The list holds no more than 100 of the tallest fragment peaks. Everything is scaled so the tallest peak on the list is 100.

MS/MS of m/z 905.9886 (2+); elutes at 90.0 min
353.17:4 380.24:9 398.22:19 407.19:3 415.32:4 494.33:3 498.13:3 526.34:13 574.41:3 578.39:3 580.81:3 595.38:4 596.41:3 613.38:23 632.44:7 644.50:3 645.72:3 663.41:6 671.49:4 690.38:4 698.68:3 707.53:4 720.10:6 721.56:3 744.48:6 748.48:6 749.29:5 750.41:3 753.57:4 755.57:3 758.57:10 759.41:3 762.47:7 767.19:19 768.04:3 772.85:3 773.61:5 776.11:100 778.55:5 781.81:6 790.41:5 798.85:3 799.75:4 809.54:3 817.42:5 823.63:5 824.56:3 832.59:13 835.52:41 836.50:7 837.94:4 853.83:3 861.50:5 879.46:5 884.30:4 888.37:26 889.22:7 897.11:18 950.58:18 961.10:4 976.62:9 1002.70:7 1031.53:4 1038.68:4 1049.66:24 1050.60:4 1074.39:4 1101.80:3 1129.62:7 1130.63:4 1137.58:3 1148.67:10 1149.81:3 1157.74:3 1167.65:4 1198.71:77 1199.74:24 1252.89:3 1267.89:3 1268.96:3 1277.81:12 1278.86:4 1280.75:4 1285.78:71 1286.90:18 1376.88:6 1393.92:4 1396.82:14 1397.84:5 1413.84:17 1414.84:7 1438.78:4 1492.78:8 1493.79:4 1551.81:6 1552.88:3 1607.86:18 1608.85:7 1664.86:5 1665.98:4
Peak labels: 776.11 = y14^2, 1198.71 = y11, 1285.78 = y12, 888.37 = y8, 1199.74 = y11 13C, 613.38 = b5, 398.22 = b3, 767.19 = y14-18^2, 1286.90 = y12 13C, 897.11 = precursor-18^2, 1413.84 = y13, 1396.82 = y13-17, 526.34 = b4, 832.59 = y15^2, 380.24 = b3-18, 1414.84 = y13 13C, 889.22 = y8 13C, 1551.81 = b14, 1664.86 = b15, 773.61 = y7, 1397.84 = y13-17 13C, 1167.65 = b10, 1665.98 = b15 13C, 1038.68 = b9, 1438.78 = b13, 595.38 = b5-18, 1280.75 = b11, 644.50 = y6, 1552.88 = b14 13C, 809.54 = b7, 755.57 = y7-18
Candidate sequences: {"FIHQSPVNDELSALIK": "99%"}
PTMs: none
Chemical formula: C82H131N21O25
Calculated monoisotopic mass: 1809.9625 Da
Share of listed intensity explained: 57%
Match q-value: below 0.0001
Measured neutral mass: 1809.963 Da
Residues the ladder does not order: P6-V7, S12-A13

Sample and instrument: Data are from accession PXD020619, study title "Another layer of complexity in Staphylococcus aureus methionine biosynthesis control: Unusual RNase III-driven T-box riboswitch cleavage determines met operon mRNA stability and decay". The analysed material came from Staphylococcus aureus subsp. aureus str. Newman. The sample: strain: Newman; material: cells; medium: chemically defined medium without methionine; treatment: methionine addition after methionine deprivation; dose: 10 mM methionine; time: 240 min after methionine addition; method: Orbitrap Elite, label-free. Proteolysis was carried out with trypsin. Fragment ions were generated by CID. Expect fragment mass errors of up to 0.5 m/z.